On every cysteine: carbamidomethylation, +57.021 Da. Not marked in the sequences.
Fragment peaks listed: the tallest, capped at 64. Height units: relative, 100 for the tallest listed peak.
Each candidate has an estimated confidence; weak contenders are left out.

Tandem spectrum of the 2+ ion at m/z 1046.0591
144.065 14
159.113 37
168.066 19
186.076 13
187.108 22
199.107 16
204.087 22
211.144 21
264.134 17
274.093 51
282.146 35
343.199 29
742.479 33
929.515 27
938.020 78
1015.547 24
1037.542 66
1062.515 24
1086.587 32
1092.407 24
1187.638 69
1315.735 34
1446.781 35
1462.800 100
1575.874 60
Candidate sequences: {"SEPTTLFKTASALRSSAPLN": "90%"}
Modifications: none
Chemical formula: C91H151N25O31
Theoretical neutral mass: 2090.1008 Da
Precursor mass error: +1.4 ppm
Cleavages seen: 8 of 19
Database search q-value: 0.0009
Protein match: C-C motif chemokine 2 (Ccl2, P10148)
Position in protein: 97-116
Organism: Mus musculus
Observed mass: 2090.104 Da
Marked peaks:
| m/z | ion |
|---|---|
| 199.107 | internal-PT |
| 211.144 | internal-PL |
| 343.199 | y3 |
| 929.515 | y18-NH3++ |
| 938.020 | y18++ |
| 1015.547 | y10 |
| 1037.542 | parent-NH3++ |
| 1086.587 | y11 |
| 1187.638 | y12 |
| 1315.735 | y13 |
| 1462.800 | y14 |
| 1575.874 | y15 |

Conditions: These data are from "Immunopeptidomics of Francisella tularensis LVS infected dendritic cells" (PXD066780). No protease was used to prepare these peptides. Instrument | Q Exactive.